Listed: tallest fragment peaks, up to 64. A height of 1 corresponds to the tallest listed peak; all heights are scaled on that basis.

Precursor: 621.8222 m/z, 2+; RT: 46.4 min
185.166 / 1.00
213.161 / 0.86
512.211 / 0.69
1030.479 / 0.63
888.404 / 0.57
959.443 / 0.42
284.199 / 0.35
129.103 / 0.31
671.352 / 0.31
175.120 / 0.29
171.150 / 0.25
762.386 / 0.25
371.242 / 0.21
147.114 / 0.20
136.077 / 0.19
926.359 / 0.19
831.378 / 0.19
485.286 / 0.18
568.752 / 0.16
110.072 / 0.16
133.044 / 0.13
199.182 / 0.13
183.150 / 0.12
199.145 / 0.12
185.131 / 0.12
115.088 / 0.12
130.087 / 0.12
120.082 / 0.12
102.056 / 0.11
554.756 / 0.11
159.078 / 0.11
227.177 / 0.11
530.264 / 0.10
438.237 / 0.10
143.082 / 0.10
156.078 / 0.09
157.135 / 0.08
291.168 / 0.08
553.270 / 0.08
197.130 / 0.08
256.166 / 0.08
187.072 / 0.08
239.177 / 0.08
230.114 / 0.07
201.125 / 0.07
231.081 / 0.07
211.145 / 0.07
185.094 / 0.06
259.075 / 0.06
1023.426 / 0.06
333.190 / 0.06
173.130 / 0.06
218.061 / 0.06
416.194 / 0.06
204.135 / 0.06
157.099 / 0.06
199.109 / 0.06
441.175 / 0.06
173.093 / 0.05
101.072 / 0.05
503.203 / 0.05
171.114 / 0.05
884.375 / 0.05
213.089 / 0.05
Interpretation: VLAAGC[+57.0215]GQ[+0.9840]NPVR
Conf.: 0.95
PTMs: carbamidomethylation on C6 and deamidation on Q8 | Formula: C51H87N17O17S | Precursor error: +9.0 ppm | Share of listed intensity explained: 55% | Bonds covered: 8 of 11 | Protein match: Acetyl-CoA acetyltransferase, cytosolic (ACAT2, Q9BWD1) | Residues: 60-71 | Precursor neutral mass: 1241.630 Da
Matched peaks:
115.088	int(AA-CO)
133.044	Imm-C(cam)
143.082	int(AA)
157.135	int(LA-CO)
159.078	int(GQ[+0.9840]-CO)
175.120	y1
185.131	int(LA)
185.166	a2
187.072	int(GQ[+0.9840])
197.130	int(PV)
213.161	b2
218.061	int(GC[+57.0215])
256.166	int(LAA)
284.199	b3
371.242	y3
416.194	y7++
485.286	y4
671.352	y6
831.378	y7
888.404	y8
959.443	y9
1030.479	y10

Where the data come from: Sampled organism(s): Homo sapiens. Conditions of this sample: method: Q Exactive, LC-MS/MS. MS2 fragmentation method: HCD.